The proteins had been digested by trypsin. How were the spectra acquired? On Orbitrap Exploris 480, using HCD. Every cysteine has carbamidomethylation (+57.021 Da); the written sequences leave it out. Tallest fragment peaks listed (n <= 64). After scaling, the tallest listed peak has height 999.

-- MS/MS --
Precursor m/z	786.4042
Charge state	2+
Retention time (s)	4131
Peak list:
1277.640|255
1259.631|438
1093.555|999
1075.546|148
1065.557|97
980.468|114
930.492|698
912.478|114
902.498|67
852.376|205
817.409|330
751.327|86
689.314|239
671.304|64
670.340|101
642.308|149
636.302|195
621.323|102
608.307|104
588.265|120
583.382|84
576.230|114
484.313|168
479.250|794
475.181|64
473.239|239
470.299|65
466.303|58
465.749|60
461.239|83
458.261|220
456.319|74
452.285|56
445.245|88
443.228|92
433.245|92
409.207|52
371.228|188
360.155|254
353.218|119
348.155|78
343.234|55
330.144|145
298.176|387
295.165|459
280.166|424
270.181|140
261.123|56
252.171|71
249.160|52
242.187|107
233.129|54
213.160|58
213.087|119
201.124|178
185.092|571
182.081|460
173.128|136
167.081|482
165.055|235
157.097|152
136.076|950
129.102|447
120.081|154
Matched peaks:
m/z 182.081: y1 +Y
m/z 295.165: y2 +I
m/z 479.250: y4 +PS
m/z 642.308: y5 +Y
m/z 242.187: b2 +LK
m/z 343.234: b3 +T
m/z 458.261: b4 +D
m/z 670.340: b6 +PD
m/z 817.409: b7 +F
m/z 409.207: b7^2
m/z 930.492: b8 +L
m/z 465.749: b8^2
m/z 1093.555: b9 +Y
m/z 1277.640: b11 +PS
m/z 461.239: y4-H2O
m/z 912.478: b8-H2O
m/z 1075.546: b9-H2O
m/z 1259.631: b11-H2O
m/z 902.498: a8
m/z 1065.557: a9
m/z 157.097: internal PS-CO
m/z 167.081: internal PS-H2O
m/z 173.128: internal SI-CO
m/z 185.092: internal PS
m/z 201.124: internal SI
m/z 213.087: internal DP
m/z 233.129: internal YP-CO
m/z 261.123: internal YP
m/z 280.166: internal PSI-H2O
m/z 298.176: internal PSI
m/z 330.144: internal YPS-H2O
m/z 348.155: internal YPS
m/z 360.155: internal PDF
m/z 473.239: internal PDFL
m/z 475.181: internal DPDF
m/z 636.302: internal PDFLY
m/z 120.081: imm(F)
m/z 136.076: imm(Y)
Best hit: LKTDPDFLYPSIY
Reliability: very high, 99%
Also possible: n/a
Mods: none
Chemical formula: C76H110N14O22
Explained intensity: 76%
Cleavages seen: 9 of 12
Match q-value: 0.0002
Precursor neutral mass: 1570.794 Da
Termini: one end was not made by the enzyme
Order taken from the database: L1-K2, P5-D6, P10-S11